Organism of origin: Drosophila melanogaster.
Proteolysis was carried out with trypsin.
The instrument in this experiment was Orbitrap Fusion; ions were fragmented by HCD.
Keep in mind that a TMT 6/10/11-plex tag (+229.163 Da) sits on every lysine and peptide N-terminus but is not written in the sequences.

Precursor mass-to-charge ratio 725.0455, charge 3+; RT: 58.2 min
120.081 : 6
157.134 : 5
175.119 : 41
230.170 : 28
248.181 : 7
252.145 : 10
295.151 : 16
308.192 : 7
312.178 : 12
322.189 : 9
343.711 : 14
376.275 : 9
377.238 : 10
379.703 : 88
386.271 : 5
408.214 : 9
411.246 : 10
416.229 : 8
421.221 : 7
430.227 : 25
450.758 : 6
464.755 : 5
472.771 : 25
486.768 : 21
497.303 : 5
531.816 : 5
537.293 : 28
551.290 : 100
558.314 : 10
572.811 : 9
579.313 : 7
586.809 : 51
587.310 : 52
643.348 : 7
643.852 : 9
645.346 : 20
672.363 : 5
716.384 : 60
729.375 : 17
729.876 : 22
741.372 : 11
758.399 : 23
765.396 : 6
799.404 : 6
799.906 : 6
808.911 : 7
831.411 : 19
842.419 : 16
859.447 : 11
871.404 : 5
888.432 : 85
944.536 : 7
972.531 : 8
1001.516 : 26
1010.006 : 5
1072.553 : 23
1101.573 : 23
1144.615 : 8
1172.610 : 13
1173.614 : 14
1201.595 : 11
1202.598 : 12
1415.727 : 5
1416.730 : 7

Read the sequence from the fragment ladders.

The neutral mass of the precursor (m/z 725.0455, 3+) is 2172.115 Da.

The y ladder begins at 19.018 (water plus a proton) and is read from the C-terminus:
y1 175.119: +156.101 = R
y2 312.178: +137.059 = H
y3 411.246: +99.068 = V
y4 558.314: +147.068 = F
y5 645.346: +87.032 = S
y6 716.384: +71.038 = A
y7 831.411: +115.027 = D
y8 888.432: +57.021 = G
y9 1001.516: +113.084 = L/I
y10 1072.553: +71.037 = A
y11 1201.595: +129.042 = E
y13 1415.727: +214.132 = possibly L/I + T (order not shown)
MH+ exceeds the last y ion by 757.39, corresponding to an unread stretch

b series | from N-terminus | start H+ (1.007):
b1 386.271: +385.264 = R with the terminal +229.16
b? 758.399: +372.128 = an unread stretch
b? 859.447: +101.048 = T
b? 972.531: +113.084 = L/I
b? 1101.573: +129.042 = E
b? 1172.610: +71.037 = A

Result: R{372.128}TLEALGDASFVHR, incomplete where a mass is shown. Mass does not tell L from I, so L stands for either.

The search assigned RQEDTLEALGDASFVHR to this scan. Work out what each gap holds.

372.128 = QED (calculated 372.128)
Whole peptide: calculated 2172.113 Da, measured 2172.115.

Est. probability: 99%
Interpreted peaks: 120.08 [immonium F] | 175.12 [y1] | 230.17 [tag ion] | 295.15 [y2-NH3] | 312.18 [y2] | 322.19 [b3++] | 379.70 [b4++] | 386.27 [b1] | 411.25 [y3] | 421.22 [b5-H2O++] | 430.23 [b5++] | 486.77 [b6++] | 497.30 [b2-NH3] | 551.29 [b7++] | 558.31 [y4] | 586.81 [b8++] | 587.31 [b8++ isotope] | 643.35 [b9++] | 643.85 [b9++ isotope] | 645.35 [y5] | 716.38 [y6] | 729.38 [b11++] | 729.88 [b11++ isotope] | 741.37 [b4-NH3] | 758.40 [b4] | 799.40 [b13-H2O++] | 799.91 [b13-H2O++ isotope] | 831.41 [y7] | 842.42 [b5-NH3] | 859.45 [b5] | 871.40 [y8-NH3] | 888.43 [y8] | 944.54 [a6] | 972.53 [b6] | 1001.52 [y9] | 1072.55 [y10] | 1101.57 [b7] | 1144.62 [a8] | 1172.61 [b8] | 1173.61 [b8 isotope] | 1201.60 [y11] | 1202.60 [y11 isotope] | 1415.73 [y13] | 1416.73 [y13 isotope]